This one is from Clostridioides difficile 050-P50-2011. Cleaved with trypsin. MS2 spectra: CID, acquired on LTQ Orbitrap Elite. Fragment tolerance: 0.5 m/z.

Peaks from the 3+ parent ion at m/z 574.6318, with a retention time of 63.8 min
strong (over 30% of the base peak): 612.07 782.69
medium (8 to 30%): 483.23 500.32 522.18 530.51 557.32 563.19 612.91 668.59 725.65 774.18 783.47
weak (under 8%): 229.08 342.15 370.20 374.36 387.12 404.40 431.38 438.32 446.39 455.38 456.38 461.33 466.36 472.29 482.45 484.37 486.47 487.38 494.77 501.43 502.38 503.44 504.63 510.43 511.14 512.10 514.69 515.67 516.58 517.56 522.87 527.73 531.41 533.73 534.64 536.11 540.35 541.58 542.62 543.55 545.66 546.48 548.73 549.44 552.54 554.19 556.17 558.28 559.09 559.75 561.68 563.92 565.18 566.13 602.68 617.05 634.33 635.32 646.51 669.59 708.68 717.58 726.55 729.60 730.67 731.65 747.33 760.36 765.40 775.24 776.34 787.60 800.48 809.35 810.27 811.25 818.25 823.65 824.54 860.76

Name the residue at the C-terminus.
R, that is, arginine.

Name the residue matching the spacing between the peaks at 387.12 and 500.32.
The gap equals 113.20 and corresponds to leucine or isoleucine (L/I), which has a residue mass of 113.08.

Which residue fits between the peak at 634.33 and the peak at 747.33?
The gap amounts to 113.00; the matching residue is leucine or isoleucine (L/I) at residue mass 113.08.

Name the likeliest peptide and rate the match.
SANNIYAQIIDDTKR (99%)

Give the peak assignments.
370.20 [b4-NH3], 387.12 [b4], 483.23 [b5-NH3], 484.37 [b5-NH3 13C], 494.77 [y8(2+)], 500.32 [b5], 501.43 [b5 13C], 522.18 [y13(3+)], 530.51 [y9(2+)], 612.07 [y10(2+)], 634.33 [y5], 635.32 [y5 13C], 668.59 [y11(2+)], 725.65 [y12(2+)], 747.33 [y6], 774.18 [b14(2+) or y13-NH3(2+)], 782.69 [y13(2+)]

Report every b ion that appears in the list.
b4 and b5.